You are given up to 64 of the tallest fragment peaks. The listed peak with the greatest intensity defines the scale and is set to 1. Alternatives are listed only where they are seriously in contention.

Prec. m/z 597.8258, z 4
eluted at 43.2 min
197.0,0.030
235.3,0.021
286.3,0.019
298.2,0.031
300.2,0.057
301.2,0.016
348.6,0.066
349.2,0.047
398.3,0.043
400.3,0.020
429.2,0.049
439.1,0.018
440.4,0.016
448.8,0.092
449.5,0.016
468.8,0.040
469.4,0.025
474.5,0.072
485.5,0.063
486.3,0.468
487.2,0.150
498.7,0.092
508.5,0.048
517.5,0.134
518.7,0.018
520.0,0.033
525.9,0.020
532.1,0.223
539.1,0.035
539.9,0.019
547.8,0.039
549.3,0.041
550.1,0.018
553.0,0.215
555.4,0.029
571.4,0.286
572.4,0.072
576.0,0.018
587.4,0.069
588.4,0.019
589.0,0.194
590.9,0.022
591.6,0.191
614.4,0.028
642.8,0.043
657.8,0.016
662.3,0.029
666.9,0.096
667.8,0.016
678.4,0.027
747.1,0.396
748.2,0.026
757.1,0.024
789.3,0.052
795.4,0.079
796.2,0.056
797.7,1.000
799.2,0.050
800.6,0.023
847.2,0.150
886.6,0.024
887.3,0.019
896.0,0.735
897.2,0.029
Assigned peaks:
549.3 → y4
662.3 → y5 +L
517.5 → y8 2+ +PHH
553.0 → y9 2+ +A
666.9 → y11 2+ +EV
747.1 → y12 2+ +C[Carbamidomethyl]
498.7 → y12 3+
797.7 → y13 2+ +T
847.2 → y14 2+ +V
896.0 → y15 2+ +P
429.2 → b2 +[TMT6plex]-AQ
486.3 → b3 +G
448.8 → b7 2+
642.8 → b10 2+ +C[Carbamidomethyl]EV
571.4 → a4
532.1 → y13 3+ or y4-NH3
591.6 → y15-H2O 3+ or y15-NH3 3+
487.2 → b3 isotope
Possible peptides:
* [TMT6plex]-AQGLPVTC[Carbamidomethyl]EVAPHHLFLNR, 99%
Calculated monoisotopic mass: 2387.2735 Da | Precursor mass error: +0.2 ppm | Share of listed intensity explained: 72% | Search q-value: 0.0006 | Protein's organism: Mus musculus | Observed mass: 2387.274 Da | Order not shown by the fragments: A1-Q2, E9-V10, P12-H14, F16-R19

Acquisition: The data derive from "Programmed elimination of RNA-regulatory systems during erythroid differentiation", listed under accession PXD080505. Species listed for the study: Homo sapiens and Mus musculus. Conditions of this sample: material: sorted blood reticulocytes; method: TMT multiplexed, SPS-MS3 with FAIMS; fraction: BPRP fraction 10. Proteolytic enzyme: trypsin. Method used for fragmentation: CID. Fragment m/z values are accurate only to about 0.5.